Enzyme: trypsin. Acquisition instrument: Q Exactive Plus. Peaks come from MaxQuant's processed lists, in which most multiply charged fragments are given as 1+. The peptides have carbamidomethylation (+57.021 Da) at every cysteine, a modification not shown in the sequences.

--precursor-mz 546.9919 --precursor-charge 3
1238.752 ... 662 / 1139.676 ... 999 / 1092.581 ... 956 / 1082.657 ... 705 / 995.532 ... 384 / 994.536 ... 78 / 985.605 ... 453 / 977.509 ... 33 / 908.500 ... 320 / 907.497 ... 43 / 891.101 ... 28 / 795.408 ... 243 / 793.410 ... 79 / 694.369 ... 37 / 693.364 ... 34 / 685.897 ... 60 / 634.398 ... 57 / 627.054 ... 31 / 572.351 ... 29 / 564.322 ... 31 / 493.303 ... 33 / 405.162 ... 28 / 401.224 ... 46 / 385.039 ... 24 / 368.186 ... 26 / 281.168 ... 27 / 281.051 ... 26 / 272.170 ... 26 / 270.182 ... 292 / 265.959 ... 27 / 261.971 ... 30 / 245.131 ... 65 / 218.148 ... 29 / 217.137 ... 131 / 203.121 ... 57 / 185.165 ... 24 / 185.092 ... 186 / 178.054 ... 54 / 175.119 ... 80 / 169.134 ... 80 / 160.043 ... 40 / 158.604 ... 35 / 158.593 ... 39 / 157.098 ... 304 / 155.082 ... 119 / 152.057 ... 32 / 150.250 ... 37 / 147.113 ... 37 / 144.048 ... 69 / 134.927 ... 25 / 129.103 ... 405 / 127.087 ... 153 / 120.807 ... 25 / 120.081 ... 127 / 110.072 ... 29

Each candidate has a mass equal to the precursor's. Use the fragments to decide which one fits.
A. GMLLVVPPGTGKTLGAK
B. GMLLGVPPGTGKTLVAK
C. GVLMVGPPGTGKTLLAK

Choice C, GVLMVGPPGTGKTLLAK.

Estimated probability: 0.99
Assigned peaks: 127.087: internal GP-CO, 129.103: a2, 147.113: y1, 155.082: internal GP, 157.098: b2, 217.137: internal LM-CO, 218.148: y2, 245.131: internal LM, 270.182: b3, 401.224: b4, 493.303: y10^2+, 985.605: y10, 1082.657: y11, 1139.676: y12, 1238.752: y13